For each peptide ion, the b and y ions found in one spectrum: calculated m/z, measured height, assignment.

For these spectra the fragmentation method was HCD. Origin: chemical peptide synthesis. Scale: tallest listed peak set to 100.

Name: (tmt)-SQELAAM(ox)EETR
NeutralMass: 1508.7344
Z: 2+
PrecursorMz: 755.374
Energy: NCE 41
mz: [175.12,276.17,317.20,405.21,445.26,534.25,574.30,687.39,758.42,829.46,976.50]
intensity: [55,100,31,23,24,14,80,58,62,45,1]
annotation: ["y1","y2","b1","y3","b2","y4","b3","b4","b5","b6","b7"]

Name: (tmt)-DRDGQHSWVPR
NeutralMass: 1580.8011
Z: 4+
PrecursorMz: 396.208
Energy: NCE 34
mz: [136.59,175.12,251.15,272.17,279.16,303.83,308.67,313.49,322.68,337.18,342.50,345.20,371.24,391.21,401.21,404.53,469.74,513.25,557.32,606.29,616.33,644.35,673.35,801.41]
intensity: [3,48,4,100,2,4,10,18,2,11,18,8,67,3,88,7,48,24,33,4,1,18,2,4]
annotation: ["y2^2","y1","b2^2","y2","y4^2","y7^3","b3^2","b6^3","y5^2","b4^2","b7^3","b1","y3","y6^2","b5^2","b8^3","b6^2","b7^2","y4","b8^2","b3","y5","b4","b5"]

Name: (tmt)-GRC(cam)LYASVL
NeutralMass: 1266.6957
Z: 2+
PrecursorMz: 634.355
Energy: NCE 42
mz: [132.10,231.17,358.71,440.24,443.29,475.76,519.27,568.81,603.32,716.41,879.47,950.51,1037.54]
intensity: [13,14,26,100,5,69,48,3,6,20,26,14,17]
annotation: ["y1","y2","b4^2","b5^2","b2","b6^2","b7^2","b8^2","b3","b4","b5","b6","b7"]

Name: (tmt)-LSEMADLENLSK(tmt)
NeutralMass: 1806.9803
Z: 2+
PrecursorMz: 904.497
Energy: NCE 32
mz: [343.25,376.28,430.29,463.31,559.33,576.39,690.43,761.41,819.48,876.43,932.56,989.52,1047.59,1232.60,1249.67,1345.69,1378.71,1432.72,1465.74]
intensity: [53,42,21,46,46,19,28,22,25,100,70,21,24,22,20,17,9,10,33]
annotation: ["b1","y1","b2","y2","b3","y3","y4","b5","y5","b6","y6","b7","y7","b9","y9","b10","y10","b11","y11"]

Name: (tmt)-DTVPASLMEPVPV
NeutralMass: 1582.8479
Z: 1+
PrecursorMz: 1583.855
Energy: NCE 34
mz: [215.14,345.20,446.24,545.31,642.37,713.40,800.44,913.52,1044.56,1173.60,1270.66,1369.72]
intensity: [23,17,48,100,9,16,35,37,34,44,15,8]
annotation: ["y2","b1","b2","b3","b4","b5","b6","b7","b8","b9","b10","b11"]

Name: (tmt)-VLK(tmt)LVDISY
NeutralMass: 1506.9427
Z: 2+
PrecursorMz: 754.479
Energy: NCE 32
mz: [269.11,329.24,442.32,456.84,506.37,563.88,620.43,663.94,799.58,1066.63,1126.76,1179.72]
intensity: [3,6,3,9,14,100,23,17,1,1,2,3]
annotation: ["y2","b1","b2","b4^2","b5^2","b6^2","b7^2","b8^2","b3","y7","b6","y8"]

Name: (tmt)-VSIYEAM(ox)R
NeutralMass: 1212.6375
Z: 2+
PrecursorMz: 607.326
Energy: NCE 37
mz: [175.12,329.24,393.19,416.27,529.35,692.42,885.41,892.50,1039.53]
intensity: [100,75,14,48,79,71,9,57,4]
annotation: ["y1","b1","y3","b2","b3","b4","y7","b6","b7"]

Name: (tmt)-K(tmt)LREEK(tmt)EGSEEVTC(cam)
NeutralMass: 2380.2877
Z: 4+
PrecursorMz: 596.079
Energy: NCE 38
mz: [179.05,280.10,534.34,557.85,582.36,625.37,668.38,701.41,735.09,937.55,1002.07]
intensity: [51,26,5,1,2,27,100,16,3,1,6]
annotation: ["y1","y2","b7^3","b5^2","b9^3","b10^3","b11^3","b12^3","b13^3","b10^2","b11^2"]

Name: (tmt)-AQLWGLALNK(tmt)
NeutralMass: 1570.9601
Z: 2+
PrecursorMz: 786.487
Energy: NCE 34
mz: [301.21,376.28,429.27,490.32,515.82,542.35,603.40,674.44,728.43,785.45,787.52,844.55,898.53,969.57,1030.62,1082.66,1143.71,1196.70,1271.77]
intensity: [56,44,100,50,2,95,41,52,50,36,24,78,30,26,49,16,18,10,14]
annotation: ["b1","y1","b2","y2","y7^2","b3","y3","y4","b4","b5","y5","y6","b6","b7","y7","b8","y8","b9","y9"]

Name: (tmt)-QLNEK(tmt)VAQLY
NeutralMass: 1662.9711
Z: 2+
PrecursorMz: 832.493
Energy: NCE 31
mz: [182.08,295.17,358.23,423.22,471.31,536.33,585.36,585.87,621.38,685.41,714.40,741.96,950.59,1071.66,1079.63,1170.72,1193.67,1241.76,1306.76]
intensity: [2,2,15,1,7,16,8,24,38,100,7,61,8,4,5,4,10,6,10]
annotation: ["y1","y2","b1","y3","b2","b5^2","b3","b6^2","b7^2","b8^2","b4","b9^2","y6","b5","y7","b6","y8","b7","y9"]

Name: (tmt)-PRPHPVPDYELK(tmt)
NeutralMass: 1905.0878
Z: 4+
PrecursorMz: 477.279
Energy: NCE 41
mz: [359.22,376.28,407.75,457.28,483.32,489.36,505.81,563.32,618.40,644.85,709.37,717.44,896.49,913.56,1125.64]
intensity: [23,100,35,51,2,52,3,68,10,4,2,18,4,8,2]
annotation: ["b4^2","y1","b5^2","b6^2","b2","y2","b7^2","b8^2","y3","b9^2","b10^2","b4","y5","b6","b8"]